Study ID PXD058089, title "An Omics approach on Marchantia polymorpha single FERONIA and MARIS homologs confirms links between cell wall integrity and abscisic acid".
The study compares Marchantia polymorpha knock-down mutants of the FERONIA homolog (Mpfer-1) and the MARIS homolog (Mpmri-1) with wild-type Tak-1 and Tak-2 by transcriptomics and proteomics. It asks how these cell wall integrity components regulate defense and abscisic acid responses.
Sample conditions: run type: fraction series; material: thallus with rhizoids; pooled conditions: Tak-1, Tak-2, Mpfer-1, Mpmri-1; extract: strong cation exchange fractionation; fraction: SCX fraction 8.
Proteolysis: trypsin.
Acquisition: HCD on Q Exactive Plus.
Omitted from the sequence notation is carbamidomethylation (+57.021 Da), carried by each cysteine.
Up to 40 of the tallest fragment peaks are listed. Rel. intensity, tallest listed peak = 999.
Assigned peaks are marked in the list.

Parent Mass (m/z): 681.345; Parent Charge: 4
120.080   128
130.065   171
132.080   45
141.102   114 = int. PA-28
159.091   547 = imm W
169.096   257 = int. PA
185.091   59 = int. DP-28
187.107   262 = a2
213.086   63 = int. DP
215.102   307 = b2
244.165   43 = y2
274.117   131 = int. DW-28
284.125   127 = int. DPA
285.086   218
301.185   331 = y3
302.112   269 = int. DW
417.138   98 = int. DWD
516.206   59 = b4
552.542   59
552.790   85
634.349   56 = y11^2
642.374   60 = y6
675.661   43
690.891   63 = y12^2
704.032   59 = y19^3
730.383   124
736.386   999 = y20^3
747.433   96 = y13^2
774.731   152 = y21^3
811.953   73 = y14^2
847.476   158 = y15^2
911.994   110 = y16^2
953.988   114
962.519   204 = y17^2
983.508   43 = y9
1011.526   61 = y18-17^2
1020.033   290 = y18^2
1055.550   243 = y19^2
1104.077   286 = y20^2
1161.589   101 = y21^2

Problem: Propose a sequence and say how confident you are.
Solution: {"VDWDPADTEAELLKRPEDLLDGPK": "99%"}

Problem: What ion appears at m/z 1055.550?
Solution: The m/z 1055.550 peak is y19^2, meaning the last 19 residues (ADTEAELLKRPEDLLDGPK), charge 2+.

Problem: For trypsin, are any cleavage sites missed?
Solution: Count: 1. Location: after K14.

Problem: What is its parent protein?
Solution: IST1-like protein (AXG93_2528s1700, A0A176WPP9), residues 240 to 263; it is shared, with other genes numbering 1.